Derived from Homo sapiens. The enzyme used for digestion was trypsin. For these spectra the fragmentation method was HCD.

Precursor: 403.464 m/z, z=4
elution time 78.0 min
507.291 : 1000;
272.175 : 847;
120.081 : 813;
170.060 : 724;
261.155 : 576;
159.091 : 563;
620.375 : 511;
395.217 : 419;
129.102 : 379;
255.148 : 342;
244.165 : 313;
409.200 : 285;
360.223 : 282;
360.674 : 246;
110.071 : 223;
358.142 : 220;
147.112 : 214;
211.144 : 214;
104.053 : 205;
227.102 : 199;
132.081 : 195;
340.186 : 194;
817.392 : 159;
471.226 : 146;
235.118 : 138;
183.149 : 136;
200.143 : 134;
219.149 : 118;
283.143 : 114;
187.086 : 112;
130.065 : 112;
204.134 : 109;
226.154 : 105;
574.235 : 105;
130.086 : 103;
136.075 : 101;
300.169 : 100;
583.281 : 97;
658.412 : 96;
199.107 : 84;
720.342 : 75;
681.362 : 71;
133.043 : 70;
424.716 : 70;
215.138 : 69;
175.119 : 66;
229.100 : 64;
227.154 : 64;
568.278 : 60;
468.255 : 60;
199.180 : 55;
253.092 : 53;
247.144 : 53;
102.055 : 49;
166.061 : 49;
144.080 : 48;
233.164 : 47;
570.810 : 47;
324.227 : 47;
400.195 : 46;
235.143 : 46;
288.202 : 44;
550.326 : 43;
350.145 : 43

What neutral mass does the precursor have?
1609.827 Da; that is (m/z − 1.00728) times 4.

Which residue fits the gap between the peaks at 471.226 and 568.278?
Peak-to-peak difference 97.052; matches proline (P), residue mass 97.053.

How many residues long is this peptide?
Residues: 14.

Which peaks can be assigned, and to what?
102.055: imm E
104.053: imm M
110.071: imm H
129.102: y1-H2O
130.086: y1-NH3
147.112: y1
226.154: y2-H2O
229.100: b2
244.165: y2
324.227: int LPL
340.186: int PEL
350.145: int PHD
358.142: b3
360.674: y6(2+)
400.195: y7-H2O(2+)
409.200: y7(2+)
468.255: y4
471.226: b4
550.326: int PELPL
568.278: b5
570.810: y10(2+)
574.235: int PHDSH
583.281: y5
681.362: b6
720.342: y6
817.392: y7

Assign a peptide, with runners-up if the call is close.
  MPELPLLPHDSHPK (99%)

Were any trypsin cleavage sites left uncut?
No missed cleavages.